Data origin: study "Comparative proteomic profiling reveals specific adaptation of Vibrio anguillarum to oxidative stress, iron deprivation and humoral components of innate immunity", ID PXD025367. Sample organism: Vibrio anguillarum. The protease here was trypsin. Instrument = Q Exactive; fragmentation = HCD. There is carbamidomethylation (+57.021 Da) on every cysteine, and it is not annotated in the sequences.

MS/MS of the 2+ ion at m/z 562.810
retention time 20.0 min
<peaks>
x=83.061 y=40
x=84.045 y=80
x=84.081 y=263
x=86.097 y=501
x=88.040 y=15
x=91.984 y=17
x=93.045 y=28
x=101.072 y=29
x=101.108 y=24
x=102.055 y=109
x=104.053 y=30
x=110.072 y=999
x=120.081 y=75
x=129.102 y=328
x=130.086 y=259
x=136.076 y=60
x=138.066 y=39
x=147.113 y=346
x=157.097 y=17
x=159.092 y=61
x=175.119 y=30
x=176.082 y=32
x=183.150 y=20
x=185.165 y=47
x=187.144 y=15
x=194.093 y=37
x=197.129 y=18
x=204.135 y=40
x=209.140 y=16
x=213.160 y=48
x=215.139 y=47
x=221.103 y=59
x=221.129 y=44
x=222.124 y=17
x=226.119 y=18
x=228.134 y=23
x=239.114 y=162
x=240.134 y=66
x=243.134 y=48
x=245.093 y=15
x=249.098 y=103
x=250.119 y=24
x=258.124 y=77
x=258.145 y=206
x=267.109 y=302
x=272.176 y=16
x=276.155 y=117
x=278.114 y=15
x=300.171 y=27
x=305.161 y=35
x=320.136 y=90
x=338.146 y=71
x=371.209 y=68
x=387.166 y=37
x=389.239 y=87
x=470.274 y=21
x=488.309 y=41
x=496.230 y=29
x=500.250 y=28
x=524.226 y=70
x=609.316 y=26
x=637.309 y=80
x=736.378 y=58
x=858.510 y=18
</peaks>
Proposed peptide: HEAWIVLEK (0.99)
Molecular formula: C53H81N13O14 | Monoisotopic mass: 1123.6026 Da | Bonds covered: 7 of 8 | Species: Vibrio anguillarum
Explained peaks: {"immonium E-H2O": 84.045, "immonium K-NH3": 84.081, "immonium L/I": 86.097, "immonium K": 101.108, "immonium E": 102.055, "immonium H": 110.072, "y1-H2O": 129.102, "y1-NH3": 130.086, "y1": 147.113, "immonium W": 159.092, "int(IV-CO)": 185.165, "int(IV)": 213.160, "int(LE-CO)": 215.139, "a2": 239.114, "int(LE)": 243.134, "b2-H2O": 249.098, "int(AW)": 258.124, "y2-H2O": 258.145, "b2": 267.109, "int(WI-CO)": 272.176, "y2": 276.155, "int(WI)": 300.171, "b3-H2O": 320.136, "b3": 338.146, "int(AWI)": 371.209, "int(EAW)": 387.166, "y3": 389.239, "int(AWIV)": 470.274, "y4": 488.309, "a4": 496.230, "int(EAWI)": 500.250, "b4": 524.226, "a5": 609.316, "b5": 637.309, "b6": 736.378, "y7": 858.510}